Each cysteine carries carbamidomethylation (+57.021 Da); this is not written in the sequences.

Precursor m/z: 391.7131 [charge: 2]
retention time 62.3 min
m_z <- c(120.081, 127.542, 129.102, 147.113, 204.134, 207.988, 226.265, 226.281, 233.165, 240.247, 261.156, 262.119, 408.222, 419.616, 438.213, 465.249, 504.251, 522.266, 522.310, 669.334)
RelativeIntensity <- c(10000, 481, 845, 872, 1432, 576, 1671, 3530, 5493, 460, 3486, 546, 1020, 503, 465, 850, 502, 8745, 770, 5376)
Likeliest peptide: LFGGFGGK (99%)
Molecular formula: C38H55N9O9
Intensity explained: 81%
From protein: Uncharacterized protein (CHLRE_11g467692v5, A0A2K3D7P9)
Position in protein: 495-502
Protein's organism: Chlamydomonas reinhardtii
Stretches of unproven order: none
What each peak is:
  120.081 imm. F
  129.102 y(1)-H2O+
  147.113 y(1)+
  204.134 y(2)+
  233.165 a(2)+
  261.156 b(2)+
  262.119 int FGG
  408.222 y(4)+
  465.249 y(5)+
  522.266 b(5)+
  669.334 y(7)+

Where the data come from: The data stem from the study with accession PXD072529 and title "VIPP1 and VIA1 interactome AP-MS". The study covers Synechocystis sp. PCC 6803 and Chlamydomonas reinhardtii. The sample: extract: co-immunoprecipitation eluate, in-gel trypsin digest. Enzymatic digestion was performed using trypsin. Fragmentation mode: HCD.